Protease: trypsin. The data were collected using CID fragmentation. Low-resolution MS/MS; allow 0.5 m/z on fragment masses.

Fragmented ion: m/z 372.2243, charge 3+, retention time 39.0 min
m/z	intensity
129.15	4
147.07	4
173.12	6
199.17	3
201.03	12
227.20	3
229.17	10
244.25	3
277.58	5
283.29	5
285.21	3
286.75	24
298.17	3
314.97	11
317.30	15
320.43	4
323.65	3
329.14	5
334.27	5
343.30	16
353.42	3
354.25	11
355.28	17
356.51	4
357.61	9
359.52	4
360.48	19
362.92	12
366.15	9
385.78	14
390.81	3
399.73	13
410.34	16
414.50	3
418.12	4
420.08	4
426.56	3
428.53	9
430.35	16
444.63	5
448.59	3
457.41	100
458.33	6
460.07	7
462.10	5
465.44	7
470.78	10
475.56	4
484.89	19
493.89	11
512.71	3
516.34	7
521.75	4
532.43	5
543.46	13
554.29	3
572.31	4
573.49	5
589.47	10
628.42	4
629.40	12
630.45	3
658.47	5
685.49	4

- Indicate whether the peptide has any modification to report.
  None.

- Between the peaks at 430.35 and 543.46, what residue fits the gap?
  A gap of 113.11 fits leucine or isoleucine (L/I), residue mass 113.08.

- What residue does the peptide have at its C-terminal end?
  Lysine, i.e. K.

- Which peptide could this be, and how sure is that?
  GKRDDLLGLK
Posterior probability: 99%

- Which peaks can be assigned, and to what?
  147.07 y(1) | 229.17 b(4)++ or b(6)+++ | 286.75 b(5)++ | 317.30 y(3) | 343.30 b(6)++ | 399.73 b(7)++ | 428.53 b(8)++ | 430.35 y(4) | 457.41 b(4) | 458.33 b(4) isotope | 465.44 y(8)++ | 484.89 b(9)++ | 543.46 y(5) | 572.31 b(5) | 658.47 y(6) | 685.49 b(6)

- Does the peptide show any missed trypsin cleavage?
  The missed-cleavage count is 2, with no cut after K2 and R3.